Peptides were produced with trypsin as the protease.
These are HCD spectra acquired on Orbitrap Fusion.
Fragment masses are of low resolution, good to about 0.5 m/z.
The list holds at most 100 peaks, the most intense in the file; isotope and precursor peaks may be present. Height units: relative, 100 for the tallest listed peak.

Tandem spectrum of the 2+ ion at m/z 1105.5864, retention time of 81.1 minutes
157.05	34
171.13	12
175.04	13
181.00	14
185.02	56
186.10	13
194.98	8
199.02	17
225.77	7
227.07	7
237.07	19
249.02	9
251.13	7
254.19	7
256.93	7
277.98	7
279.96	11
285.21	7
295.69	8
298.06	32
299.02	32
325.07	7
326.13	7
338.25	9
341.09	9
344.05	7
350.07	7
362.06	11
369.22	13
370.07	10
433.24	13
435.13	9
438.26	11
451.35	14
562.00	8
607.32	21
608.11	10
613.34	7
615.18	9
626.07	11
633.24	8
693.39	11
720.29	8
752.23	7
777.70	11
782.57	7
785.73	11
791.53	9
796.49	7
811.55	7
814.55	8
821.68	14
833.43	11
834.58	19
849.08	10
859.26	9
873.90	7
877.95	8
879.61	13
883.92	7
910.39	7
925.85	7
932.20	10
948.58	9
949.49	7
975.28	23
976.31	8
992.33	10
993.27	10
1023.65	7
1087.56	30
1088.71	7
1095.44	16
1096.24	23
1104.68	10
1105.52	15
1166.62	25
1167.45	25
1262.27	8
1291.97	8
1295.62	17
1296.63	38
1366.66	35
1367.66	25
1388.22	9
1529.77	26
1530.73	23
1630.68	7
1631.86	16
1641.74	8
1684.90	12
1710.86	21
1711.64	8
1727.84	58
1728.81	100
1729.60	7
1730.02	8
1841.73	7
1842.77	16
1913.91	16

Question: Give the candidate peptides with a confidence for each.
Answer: AILANPTYAEAFNNLGVLYR 99%

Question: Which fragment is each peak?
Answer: a2 at 157.05; y1 at 175.04; b2 at 185.02; b3 at 298.06; y2 at 338.25; b4 at 369.22; y3-H2O at 433.24; y3 at 451.35; y5 at 607.32; y6 at 720.29; y7 at 834.58; y8 at 948.58; y8 M+1 at 949.49; a11 at 1087.56; y9 at 1095.44; y10 at 1166.62; y11 at 1295.62; y12 at 1366.66; y12 M+1 at 1367.66; y13 at 1529.77; y13 M+1 at 1530.73; y14 at 1630.68; y15-NH3 at 1710.86; y15 at 1727.84; y16 at 1841.73